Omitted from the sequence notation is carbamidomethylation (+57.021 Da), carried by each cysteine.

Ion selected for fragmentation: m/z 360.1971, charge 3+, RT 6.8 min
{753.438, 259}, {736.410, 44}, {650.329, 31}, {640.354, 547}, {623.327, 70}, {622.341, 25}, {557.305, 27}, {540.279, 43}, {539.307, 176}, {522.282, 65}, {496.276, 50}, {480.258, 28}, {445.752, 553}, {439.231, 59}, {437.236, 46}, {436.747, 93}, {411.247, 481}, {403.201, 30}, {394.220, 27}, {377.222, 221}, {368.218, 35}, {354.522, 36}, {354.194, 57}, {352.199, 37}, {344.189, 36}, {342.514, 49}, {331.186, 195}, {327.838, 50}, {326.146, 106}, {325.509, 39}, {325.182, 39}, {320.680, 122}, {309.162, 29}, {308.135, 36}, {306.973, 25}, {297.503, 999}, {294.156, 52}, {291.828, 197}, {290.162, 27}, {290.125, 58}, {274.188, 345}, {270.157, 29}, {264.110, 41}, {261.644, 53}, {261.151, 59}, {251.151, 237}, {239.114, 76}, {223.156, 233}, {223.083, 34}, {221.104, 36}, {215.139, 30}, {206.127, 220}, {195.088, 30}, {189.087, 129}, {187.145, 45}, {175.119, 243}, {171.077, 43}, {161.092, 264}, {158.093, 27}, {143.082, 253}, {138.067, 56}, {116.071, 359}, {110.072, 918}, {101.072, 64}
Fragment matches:
Imm-Q 101.072
Imm-H 110.072
y_1-NH3 158.093
a_2 161.092
b_2-H2O 171.077
y_1 175.119
int. LT-CO 187.145
b_2 189.087
y_3²⁺ 206.127
int. LT 215.139
int. TH-H2O 221.104
int. HL-CO 223.156
int. TH 239.114
int. HL 251.151
y_4-NH3²⁺ 261.644
y_4²⁺ 270.157
y_2 274.188
y_7³⁺ 297.503
b_3-H2O 308.135
y_5²⁺ 320.680
b_3 326.146
y_8³⁺ 331.186
int. THL 352.199
prec-H2O³⁺ 354.194
prec-NH3³⁺ 354.522
y_6-H2O²⁺ 368.218
y_6²⁺ 377.222
y_3-NH3 394.220
b_7²⁺ 403.201
y_3 411.247
y_7-H2O²⁺ 436.747
y_7-NH3²⁺ 437.236
b_4 439.231
y_7²⁺ 445.752
int. HLTQ 480.258
y_8²⁺ 496.276
y_4-NH3 522.282
y_4 539.307
b_5 540.279
y_5-H2O 622.341
y_5-NH3 623.327
y_5 640.354
b_6-H2O 650.329
y_6-NH3 736.410
y_6 753.438
Proposed peptide: STHLTQHVR
Conf.: 0.99
Alternatives: nothing close
Modifications: none
Monoisotopic mass: 1077.5679 Da
Matched intensity: 84%
Protein: Zinc finger protein 562 (ZNF562, Q6V9R5)
Residues: 328-336
Order taken from the database: none

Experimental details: Sample from Homo sapiens. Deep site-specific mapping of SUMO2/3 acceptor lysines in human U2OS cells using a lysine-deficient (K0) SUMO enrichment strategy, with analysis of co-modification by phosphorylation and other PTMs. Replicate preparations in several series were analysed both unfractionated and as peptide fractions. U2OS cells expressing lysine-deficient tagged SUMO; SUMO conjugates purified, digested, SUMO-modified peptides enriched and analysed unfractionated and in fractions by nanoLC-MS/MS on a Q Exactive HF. Experimental condition: strain: U2OS; material: cells; method: Q Exactive HF; fraction: F5. enzyme=trypsin. Fragmentation = HCD.